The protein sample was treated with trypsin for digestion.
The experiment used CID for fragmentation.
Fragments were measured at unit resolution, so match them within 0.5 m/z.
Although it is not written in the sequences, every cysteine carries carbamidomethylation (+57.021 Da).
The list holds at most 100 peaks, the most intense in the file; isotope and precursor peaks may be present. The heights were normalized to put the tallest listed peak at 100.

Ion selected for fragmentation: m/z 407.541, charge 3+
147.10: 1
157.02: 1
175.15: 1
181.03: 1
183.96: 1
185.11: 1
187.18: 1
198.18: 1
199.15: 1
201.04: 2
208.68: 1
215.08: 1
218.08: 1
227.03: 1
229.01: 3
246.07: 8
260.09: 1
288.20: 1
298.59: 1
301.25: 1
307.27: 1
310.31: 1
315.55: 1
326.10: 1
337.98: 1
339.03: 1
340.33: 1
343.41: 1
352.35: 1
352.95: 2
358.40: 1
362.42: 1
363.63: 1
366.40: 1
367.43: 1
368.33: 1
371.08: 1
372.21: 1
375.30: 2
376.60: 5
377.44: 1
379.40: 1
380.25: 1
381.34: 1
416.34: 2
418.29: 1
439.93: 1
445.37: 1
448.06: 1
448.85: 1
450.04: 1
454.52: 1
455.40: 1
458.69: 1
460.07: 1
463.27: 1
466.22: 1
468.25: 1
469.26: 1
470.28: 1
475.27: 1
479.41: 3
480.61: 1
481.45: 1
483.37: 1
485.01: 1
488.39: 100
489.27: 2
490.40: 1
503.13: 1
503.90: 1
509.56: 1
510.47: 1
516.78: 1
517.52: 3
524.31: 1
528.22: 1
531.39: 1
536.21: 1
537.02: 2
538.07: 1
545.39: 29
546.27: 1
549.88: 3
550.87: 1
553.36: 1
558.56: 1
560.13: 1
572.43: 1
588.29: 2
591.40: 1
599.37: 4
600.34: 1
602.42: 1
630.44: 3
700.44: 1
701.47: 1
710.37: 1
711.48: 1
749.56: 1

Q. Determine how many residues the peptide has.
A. A total of 10 residues.

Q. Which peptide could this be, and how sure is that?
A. MNPEFADRLK 99%

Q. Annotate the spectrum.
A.
y8^2 488.39
y9^2 545.39
b2 246.07
b2-NH3 229.01
y8-H2O^2 479.41
y6^2 375.30

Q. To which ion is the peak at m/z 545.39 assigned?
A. m/z 545.39 is labelled y9^2, which refers to the last 9 residues (NPEFADRLK), charge 2+.

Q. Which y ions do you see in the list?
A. y6, y8 and y9.